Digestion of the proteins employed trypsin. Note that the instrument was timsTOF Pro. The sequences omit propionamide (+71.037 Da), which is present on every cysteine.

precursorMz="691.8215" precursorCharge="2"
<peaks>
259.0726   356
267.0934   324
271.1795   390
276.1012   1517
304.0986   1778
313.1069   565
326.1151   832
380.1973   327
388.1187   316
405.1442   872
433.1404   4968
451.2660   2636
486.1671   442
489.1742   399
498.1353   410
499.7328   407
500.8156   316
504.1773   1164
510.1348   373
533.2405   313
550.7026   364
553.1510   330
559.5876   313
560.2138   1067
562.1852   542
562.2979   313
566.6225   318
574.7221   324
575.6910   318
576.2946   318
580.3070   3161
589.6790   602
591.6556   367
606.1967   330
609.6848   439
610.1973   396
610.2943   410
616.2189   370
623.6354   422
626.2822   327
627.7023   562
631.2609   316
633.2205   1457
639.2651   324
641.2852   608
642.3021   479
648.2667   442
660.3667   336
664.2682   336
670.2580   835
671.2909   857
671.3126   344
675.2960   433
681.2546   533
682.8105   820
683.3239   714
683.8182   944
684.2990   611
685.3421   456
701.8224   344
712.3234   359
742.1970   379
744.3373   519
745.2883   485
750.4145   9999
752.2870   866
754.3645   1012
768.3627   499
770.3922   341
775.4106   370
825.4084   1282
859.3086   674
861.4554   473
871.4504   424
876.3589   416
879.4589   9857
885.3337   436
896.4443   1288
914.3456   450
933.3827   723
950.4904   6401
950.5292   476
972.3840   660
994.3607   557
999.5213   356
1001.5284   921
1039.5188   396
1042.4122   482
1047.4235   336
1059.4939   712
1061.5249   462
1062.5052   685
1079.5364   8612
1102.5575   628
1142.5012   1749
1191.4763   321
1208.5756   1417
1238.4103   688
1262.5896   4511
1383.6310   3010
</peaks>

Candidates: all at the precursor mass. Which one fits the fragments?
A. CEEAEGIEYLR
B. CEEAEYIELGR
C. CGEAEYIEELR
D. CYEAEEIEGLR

A; CEEAEGIEYLR.

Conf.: near certain, 99%
Peaks accounted for: y2-NH3 (271.1795), a2 (276.1012), b2 (304.0986), a3 (405.1442), b3 (433.1404), y3 (451.2660), b4-H2O (486.1671), b4 (504.1773), y4-H2O (562.2979), y4 (580.3070), b5 (633.2205), prec-H2O^2+ (682.8105), y6 (750.4145), y7-H2O (861.4554), y7 (879.4589), b8-H2O (914.3456), y8 (950.4904), y9-H2O (1061.5249), y9-NH3 (1062.5052), y9 (1079.5364), y10 (1208.5756)